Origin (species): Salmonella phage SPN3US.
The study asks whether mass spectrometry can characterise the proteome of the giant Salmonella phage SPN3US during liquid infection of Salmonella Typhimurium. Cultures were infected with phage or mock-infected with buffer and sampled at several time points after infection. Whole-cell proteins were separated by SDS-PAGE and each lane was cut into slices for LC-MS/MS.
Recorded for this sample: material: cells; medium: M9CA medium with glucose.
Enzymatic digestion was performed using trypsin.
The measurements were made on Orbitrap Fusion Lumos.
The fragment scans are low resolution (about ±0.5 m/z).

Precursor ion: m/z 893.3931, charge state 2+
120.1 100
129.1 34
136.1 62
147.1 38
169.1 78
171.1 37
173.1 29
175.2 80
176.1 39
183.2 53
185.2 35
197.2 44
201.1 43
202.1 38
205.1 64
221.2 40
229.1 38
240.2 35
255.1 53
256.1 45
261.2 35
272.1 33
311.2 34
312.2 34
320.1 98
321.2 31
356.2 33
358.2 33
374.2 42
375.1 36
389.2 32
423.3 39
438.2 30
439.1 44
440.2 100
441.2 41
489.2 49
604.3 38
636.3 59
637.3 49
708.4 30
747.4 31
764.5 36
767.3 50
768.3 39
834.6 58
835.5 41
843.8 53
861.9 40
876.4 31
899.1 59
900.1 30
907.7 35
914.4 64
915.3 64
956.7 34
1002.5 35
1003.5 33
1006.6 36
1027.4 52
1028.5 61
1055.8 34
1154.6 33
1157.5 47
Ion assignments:
imm F 120.1
b(3) 320.1
y(1) 175.2
y(7) 914.4
b(2) 205.1
imm Y 136.1
y(8) 1027.4
y(6) 767.3
y(4) 489.2
y(3) 374.2
y(5) 604.3
Putative peptide: M(ox)GDFYELFYDDAKR
Confidence: 0.99
Competing matches: none close
Modified residues: oxidation on M1
Chemical formula: C81H112N18O26S
Calculated mass: 1784.7716 Da
Share of listed intensity explained: 24%
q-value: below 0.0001
Precursor neutral mass: 1784.772 Da
Residues whose order the peaks leave open: M1-G2, F4-E6, A12-K13